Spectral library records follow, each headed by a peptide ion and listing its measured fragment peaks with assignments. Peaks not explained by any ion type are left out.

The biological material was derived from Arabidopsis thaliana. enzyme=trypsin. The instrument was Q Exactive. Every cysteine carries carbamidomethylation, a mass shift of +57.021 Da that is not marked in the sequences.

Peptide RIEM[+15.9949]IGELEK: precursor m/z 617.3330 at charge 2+
129.103	45	y1-H2O+
130.087	29	y1-NH3+
147.114	49	y1+
258.146	39	y2-H2O+
276.157	23	y2+
389.243	15	y3+
546.275	7	b4+
585.334	100	prec-CH4SO++
659.355	8	b5+
716.376	8	b6+
781.426	41	b7-CH4SO+
845.425	46	b7+
894.513	16	b8-CH4SO+
1023.554	26	b9-CH4SO+
1087.553	17	b9+
Est. probability: 99%

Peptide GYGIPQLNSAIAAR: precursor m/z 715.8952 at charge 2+
136.076	13	Y immonium
175.120	10	y1+
193.098	9	a2+
221.093	15	b2+
278.115	36	b3+
512.284	9	y10-NH3++
520.799	15	y10++
588.348	7	y6+
702.390	10	y7+
815.479	16	y8+
943.530	7	y9+
1040.589	100	y10+
Est. probability: 99%

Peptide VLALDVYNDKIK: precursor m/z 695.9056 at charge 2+
129.103	24	y1-H2O+
130.087	10	y1-NH3+
136.077	11	Y immonium
147.114	16	y1+
157.135	23	internal-LA-CO
185.129	15	internal-LA
185.166	100	a2+
213.161	89	b2+
284.198	59	b3+
300.157	16	internal-ALD
388.295	17	y3+
399.224	10	internal-ALDV
413.242	10	internal-LALD
554.311	6	y9++
589.824	13	y10++
617.364	14	y5+
780.430	43	y6+
879.501	30	y7+
977.498	5	y8-NH3+
994.529	61	y8+
1107.618	27	y9+
1178.650	52	y10+
Est. probability: 99%

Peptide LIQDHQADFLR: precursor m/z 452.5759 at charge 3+
120.082	82	F immonium
175.120	51	y1+
199.182	100	a2+
253.095	18	internal-DH
381.155	19	internal-QDH
435.274	56	y3+
443.731	45	y7++
501.244	14	y8++
550.299	21	y4+
556.269	38	y9-H2O++
556.766	62	y9-NH3++
621.338	68	y5+
621.817	17	y10++
732.375	21	y6-NH3+
749.396	75	y6+
886.458	37	y7+
1001.494	20	y8+
Est. probability: 99%

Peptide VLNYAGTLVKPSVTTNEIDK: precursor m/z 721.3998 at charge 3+
129.103	37	y1-H2O+
136.076	13	Y immonium
147.114	11	y1+
185.166	83	a2+
213.161	40	b2+
228.136	17	internal-LN
228.172	10	internal-VK
250.120	26	internal-NY-CO
254.152	14	internal-GTL-H2O
262.141	22	y2+
272.162	10	internal-GTL
278.115	17	internal-NY
327.205	26	b3+
343.198	7	internal-AGTL
349.151	12	internal-NYA
371.232	6	internal-GTLV
375.226	9	y3+
391.201	7	internal-LNY
552.286	7	y10++
616.332	11	y11++
616.836	11	y11++ M+1
702.350	6	b7-NH3+
801.443	16	y15++
820.410	13	y7+
836.964	20	y16++
918.497	13	y17++
967.001	8	y18-NH3++
975.519	29	y18++
1006.509	9	y9+
1085.545	9	y10-H2O+
1103.563	100	y10+
1231.660	31	y11+
1330.723	14	y12+
Est. probability: 99%